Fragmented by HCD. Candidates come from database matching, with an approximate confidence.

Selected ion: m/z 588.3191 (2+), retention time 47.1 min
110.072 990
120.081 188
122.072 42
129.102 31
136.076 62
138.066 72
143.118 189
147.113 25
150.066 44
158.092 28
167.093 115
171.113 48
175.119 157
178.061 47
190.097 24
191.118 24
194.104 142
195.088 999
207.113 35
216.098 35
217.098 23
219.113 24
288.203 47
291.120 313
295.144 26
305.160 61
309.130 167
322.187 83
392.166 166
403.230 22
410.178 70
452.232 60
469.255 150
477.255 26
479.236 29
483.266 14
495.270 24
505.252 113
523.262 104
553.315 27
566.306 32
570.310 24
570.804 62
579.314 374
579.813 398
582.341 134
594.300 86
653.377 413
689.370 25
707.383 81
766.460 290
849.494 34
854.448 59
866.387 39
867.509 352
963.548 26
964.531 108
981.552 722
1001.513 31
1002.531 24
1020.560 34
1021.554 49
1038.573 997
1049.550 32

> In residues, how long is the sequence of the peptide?
Peptide length = 10 residues.

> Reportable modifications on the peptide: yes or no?
No modification to report.

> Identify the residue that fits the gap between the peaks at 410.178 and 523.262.
Peak-to-peak difference 113.084; matches leucine or isoleucine (L/I), residue mass 113.084.

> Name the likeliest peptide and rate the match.
1. HGNTIALFFR (99%)

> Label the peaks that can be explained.
  195.088 b2
  1038.573 y9
  110.072 H immonium
  981.552 y8
  653.377 y5
  579.813 precursor-H2O(2+) iso1
  579.314 precursor-H2O(2+)
  867.509 y7
  291.120 b3-H2O
  766.460 y6
  120.081 F immonium
  309.130 b3
  392.166 b4-H2O
  175.119 y1
  469.255 y3
  582.341 y4
  167.093 a2
  505.252 b5-H2O
  964.531 y8-NH3
  523.262 b5
  594.300 b6
  322.187 y2
  707.383 b7
  410.178 b4
  305.160 y2-NH3
  452.232 y3-NH3
  854.448 b8
  1021.554 y9-NH3
  216.098 internal NT
  849.494 y7-H2O
  1020.560 y9-H2O
  566.306 a6
  1001.513 b9
  158.092 y1-NH3
  963.548 y8-H2O
  295.144 internal FF
  689.370 b7-H2O
  495.270 a5

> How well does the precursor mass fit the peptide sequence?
-0.9 ppm, based on a calculated m/z of 588.3196.

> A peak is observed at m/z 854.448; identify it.
That's b8 at m/z 854.448, in other words the first 8 residues (HGNTIALF), charge 1+.

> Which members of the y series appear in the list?
y1, y2, y3, y4, y5, y6, y7, y8 and y9.